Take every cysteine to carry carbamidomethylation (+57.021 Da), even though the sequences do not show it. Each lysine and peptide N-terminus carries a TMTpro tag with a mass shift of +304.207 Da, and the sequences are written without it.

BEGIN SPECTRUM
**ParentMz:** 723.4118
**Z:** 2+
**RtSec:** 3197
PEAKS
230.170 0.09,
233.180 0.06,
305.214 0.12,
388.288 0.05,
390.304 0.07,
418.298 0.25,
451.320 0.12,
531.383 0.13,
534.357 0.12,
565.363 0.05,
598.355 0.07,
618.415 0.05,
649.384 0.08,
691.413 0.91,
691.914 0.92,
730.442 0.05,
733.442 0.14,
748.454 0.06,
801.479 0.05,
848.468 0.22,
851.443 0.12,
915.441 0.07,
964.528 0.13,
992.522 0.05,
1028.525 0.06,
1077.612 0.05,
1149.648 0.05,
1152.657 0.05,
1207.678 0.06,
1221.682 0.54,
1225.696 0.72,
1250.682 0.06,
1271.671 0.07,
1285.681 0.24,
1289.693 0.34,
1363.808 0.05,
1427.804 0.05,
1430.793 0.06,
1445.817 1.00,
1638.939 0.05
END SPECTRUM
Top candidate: LLSDDM[+15.9949]K, confident
Mods: oxidation on M6; Theoretical neutral mass: 1444.8093 Da; Intensity explained: 62%; Cleavages seen: 6 of 6; Protein: Long-chain-fatty-acid--CoA ligase 6 (Acsl6, P33124); Organism: Rattus norvegicus; Observed mass: 1444.809 Da; Order not fixed by the main ion series: none
Annotated peaks: 451.320 is y1, 598.355 is y2, 915.441 is y5, 1028.525 is y6, 418.298 is b1, 531.383 is b2, 618.415 is b3, 733.442 is b4, 848.468 is b5, 534.357 is y2-CH4SO, 649.384 is y3-CH4SO, 851.443 is y5-CH4SO, 964.528 is y6-CH4SO, 390.304 is a1, 691.413 is prec-CH4SO++, 1445.817 is prec, 305.214 is cleaved tag, 691.914 is prec-CH4SO++ iso1

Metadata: Sample organism: Rattus norvegicus. Recorded for this sample: material: hippocampus; time: aged (70 weeks old at start); tmt mix: ethanol gavage and water gavage rats; fraction: 4. The digest was prepared with trypsin. What were the spectra measured on? Q Exactive HF.